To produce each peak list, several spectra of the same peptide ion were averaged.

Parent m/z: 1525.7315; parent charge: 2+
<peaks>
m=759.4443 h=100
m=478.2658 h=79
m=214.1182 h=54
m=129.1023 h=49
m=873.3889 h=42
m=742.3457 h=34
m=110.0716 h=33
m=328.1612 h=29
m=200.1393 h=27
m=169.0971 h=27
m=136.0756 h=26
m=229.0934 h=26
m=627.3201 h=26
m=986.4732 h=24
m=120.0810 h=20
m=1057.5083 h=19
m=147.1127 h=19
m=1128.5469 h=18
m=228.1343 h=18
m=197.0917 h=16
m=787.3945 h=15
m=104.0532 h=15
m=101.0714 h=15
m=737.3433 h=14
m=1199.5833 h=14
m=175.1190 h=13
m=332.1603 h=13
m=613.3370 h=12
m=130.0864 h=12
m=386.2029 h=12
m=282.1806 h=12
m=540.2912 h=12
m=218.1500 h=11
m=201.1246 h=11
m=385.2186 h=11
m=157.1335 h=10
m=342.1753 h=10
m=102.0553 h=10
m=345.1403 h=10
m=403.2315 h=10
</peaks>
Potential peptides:
  VNNLSEQYKEM[Oxidation]KEELAAALMDSHQQK (confidence 90%)
Modifications: oxidation on M11 | Elemental formula: C128H208N36O46S2 | Intensity explained: 65% | Bonds covered: 12 of 25 | Protein: Probable protease SohB (sohB, P0AG14) | Residues: 44-69 | Species: Escherichia coli
Fragment ions: imm(Q) 101.0714 | imm(E) 102.0553 | imm(M) 104.0532 | imm(H) 110.0716 | y1-18 129.1023 | y1-17 130.0864 | imm(Y) 136.0756 | y1 147.1127 | b2-17 197.0917 | internal NL-28 200.1393 | internal LS 201.1246 | b2 214.1182 | internal NL 228.1343 | internal NN 229.0934 | b3 328.1612 | internal NNL 342.1753 | internal SEQ 345.1403 | y3-18 385.2186 | y3-17 386.2029 | y3 403.2315 | y4 540.2912 | y5 627.3201 | y6 742.3457 | y7 873.3889 | y8 986.4732 | y9 1057.5083 | y10 1128.5469 | y11 1199.5833

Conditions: Sampled organism(s): Escherichia coli. Peptide fragmentation: HCD.